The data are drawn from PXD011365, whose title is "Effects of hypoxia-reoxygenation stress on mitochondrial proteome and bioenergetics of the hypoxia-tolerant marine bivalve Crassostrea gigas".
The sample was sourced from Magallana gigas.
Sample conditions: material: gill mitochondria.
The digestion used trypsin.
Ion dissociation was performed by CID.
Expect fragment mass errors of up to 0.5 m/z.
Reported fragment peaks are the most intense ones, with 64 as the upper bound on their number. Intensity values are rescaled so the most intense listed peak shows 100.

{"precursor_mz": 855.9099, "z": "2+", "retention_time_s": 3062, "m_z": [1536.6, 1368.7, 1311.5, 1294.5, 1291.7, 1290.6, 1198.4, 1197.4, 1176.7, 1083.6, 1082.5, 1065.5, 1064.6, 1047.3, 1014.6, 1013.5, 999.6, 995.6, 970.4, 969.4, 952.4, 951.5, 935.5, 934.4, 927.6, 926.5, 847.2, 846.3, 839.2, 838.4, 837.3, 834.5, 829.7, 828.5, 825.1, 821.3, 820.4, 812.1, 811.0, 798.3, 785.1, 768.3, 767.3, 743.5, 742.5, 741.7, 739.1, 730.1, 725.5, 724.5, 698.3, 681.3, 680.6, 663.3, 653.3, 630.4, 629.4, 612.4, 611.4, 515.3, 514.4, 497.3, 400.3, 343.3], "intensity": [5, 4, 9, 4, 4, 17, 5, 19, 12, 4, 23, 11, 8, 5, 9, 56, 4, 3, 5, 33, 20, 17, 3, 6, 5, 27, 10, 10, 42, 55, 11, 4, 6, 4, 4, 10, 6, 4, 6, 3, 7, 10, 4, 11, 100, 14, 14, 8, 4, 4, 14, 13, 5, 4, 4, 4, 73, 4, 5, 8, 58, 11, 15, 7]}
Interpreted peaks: y3 343.3, y4 400.3, y5 514.4, y6 629.4, y7 742.5, y9 926.5, y10 1013.5, y11 1176.7, y12 1290.6, y14++ 739.1, y15++ 820.4, b6 698.3, b7 785.1, b9 969.4, b10 1082.5, b11 1197.4, b12 1311.5, b13 1368.7, b15 1536.6, y5-NH3 497.3, y6-H2O 611.4, y7-H2O 724.5, y7-NH3 725.5, y8-H2O 837.3, y10-H2O 995.6, b6-NH3 681.3, b7-H2O 767.3, b7-NH3 768.3, b8-H2O 838.4, b9-H2O 951.5, b9-NH3 952.4, b10-H2O 1064.6, b10-NH3 1065.5, b12-NH3 1294.5, a8 828.5, prec-H2O++ 847.2, y5 M+1 515.3, y6 M+1 630.4, y7 M+1 743.5, y9 M+1 927.6, b9 M+1 970.4, y10 M+1 1014.6, b10 M+1 1083.6, b11 M+1 1198.4, y12 M+1 1291.7
Rank 1: AYGENYSAILDNGPAR
Probability: 0.99
Other possibilities: -
Modified residues: none | Elemental formula: C74H111N21O26 | Explained intensity: 84% | Bonds covered: 12 of 15 | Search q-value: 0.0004